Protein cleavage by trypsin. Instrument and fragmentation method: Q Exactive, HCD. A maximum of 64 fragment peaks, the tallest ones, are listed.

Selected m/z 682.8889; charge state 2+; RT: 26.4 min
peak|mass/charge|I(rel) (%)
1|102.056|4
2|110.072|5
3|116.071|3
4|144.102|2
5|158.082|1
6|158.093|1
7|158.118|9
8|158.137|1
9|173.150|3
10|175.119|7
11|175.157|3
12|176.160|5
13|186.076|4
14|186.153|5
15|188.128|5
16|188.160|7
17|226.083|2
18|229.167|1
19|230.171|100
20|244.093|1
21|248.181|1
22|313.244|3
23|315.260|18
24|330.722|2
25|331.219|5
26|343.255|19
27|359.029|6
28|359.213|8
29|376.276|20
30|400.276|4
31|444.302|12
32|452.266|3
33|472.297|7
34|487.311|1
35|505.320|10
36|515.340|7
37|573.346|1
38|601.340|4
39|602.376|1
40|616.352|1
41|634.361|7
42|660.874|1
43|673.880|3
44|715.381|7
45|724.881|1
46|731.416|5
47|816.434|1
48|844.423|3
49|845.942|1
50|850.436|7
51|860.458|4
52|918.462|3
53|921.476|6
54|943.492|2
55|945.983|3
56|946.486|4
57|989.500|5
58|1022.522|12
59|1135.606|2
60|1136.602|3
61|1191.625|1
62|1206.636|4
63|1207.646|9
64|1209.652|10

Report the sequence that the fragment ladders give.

A neutral mass of 1363.763 Da follows from the precursor at m/z 682.8889 with charge 2+.

Start at 19.018 (water plus a proton) and follow the y series from the C-terminus:
y1 376.276: +357.258 = K(+229.16)
y2 505.320: +129.044 = E
y3 634.361: +129.041 = E
y5 850.436: +216.075 = tentatively D + T, or E + S, order unknown
y6 921.476: +71.040 = A
y7 1022.522: +101.046 = T
What is left from the last y ion to MH+: 342.25 = L/I with the terminal +229.16

b-ion ladder, read starting at the N-terminus, from a single proton (1.007):
b1 343.255: +342.248 = L/I with the terminal +229.16
b2 444.302: +101.047 = T
b3 515.340: +71.038 = A
b4 602.376: +87.036 = S
b5 731.416: +129.040 = E
b6 860.458: +129.042 = E
b7 989.500: +129.042 = E
From the last b ion up to MH+ less water: 357.26 = K(+229.16)

The peptide assignment is (tmt)-ITASEEEK(tmt), for which the calculated mass is 1363.760 Da. The steps do not tell L from I, so the letters chosen there are not shown by the ladders.

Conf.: secure, 99%
Fragment matches: 102.056 is Imm-E | 230.171 is cleaved tag | 315.260 is a1 | 343.255 is b1 | 376.276 is y1 | 444.302 is b2 | 487.311 is y2-H2O | 505.320 is y2 | 515.340 is b3 | 602.376 is b4 | 616.352 is y3-H2O | 634.361 is y3 | 673.880 is precursor-H2O 2+ | 731.416 is b5 | 850.436 is y5 | 860.458 is b6 | 921.476 is y6 | 989.500 is b7 | 1022.522 is y7